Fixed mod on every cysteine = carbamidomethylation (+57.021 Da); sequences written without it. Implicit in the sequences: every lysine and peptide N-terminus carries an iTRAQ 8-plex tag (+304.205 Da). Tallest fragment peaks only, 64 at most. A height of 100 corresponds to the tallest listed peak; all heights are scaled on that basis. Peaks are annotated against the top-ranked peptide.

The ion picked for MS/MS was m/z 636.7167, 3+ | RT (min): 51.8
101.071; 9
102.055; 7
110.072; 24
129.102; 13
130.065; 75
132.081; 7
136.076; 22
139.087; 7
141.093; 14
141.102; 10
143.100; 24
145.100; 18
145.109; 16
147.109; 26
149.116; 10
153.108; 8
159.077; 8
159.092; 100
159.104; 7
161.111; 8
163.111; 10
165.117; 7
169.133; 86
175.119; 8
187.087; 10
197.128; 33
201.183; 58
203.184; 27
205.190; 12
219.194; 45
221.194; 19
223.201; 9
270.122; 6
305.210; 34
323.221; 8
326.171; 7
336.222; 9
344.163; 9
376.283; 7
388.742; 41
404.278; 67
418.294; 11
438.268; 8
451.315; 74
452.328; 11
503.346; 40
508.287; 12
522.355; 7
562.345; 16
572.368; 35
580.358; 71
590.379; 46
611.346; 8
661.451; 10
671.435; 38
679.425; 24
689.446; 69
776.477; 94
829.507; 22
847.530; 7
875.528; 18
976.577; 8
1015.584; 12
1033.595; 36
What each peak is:
- y1 +K, 451.315
- y2 +E, 580.358
- y3 +V, 679.425
- y4 +P, 776.477
- y4^2, 388.742
- b1 +V, 404.278
- b2 +V, 503.346
- b3 +S, 590.379
- b4 +V, 689.446
- b5 +W, 875.528
- b6 +T, 976.577
- b7 +G, 1033.595
- y2-18, 562.345
- b3-18, 572.368
- b4-18, 671.435
- b7-18, 1015.584
- a1, 376.283
- a4, 661.451
- a5, 847.530
- TG internal, 159.077
- VP-28 internal, 169.133
- VP internal, 197.128
- PVE internal, 326.171
- Imm-E, 102.055
- Imm-W, 159.092
- intact tag, 305.210
Putative peptide: VVSVWTGVPVEK
Match probability: 0.99
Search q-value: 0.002

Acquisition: Species sampled: Prorocentrum donghaiense. Experimental condition: material: cells; medium: K medium in filtered seawater (30 psu); itraq mix: 19, 22, 25 and 28 °C, two biological replicates each. The protease used was trypsin. The mass spectrometer used was Q Exactive, with HCD as the fragmentation method.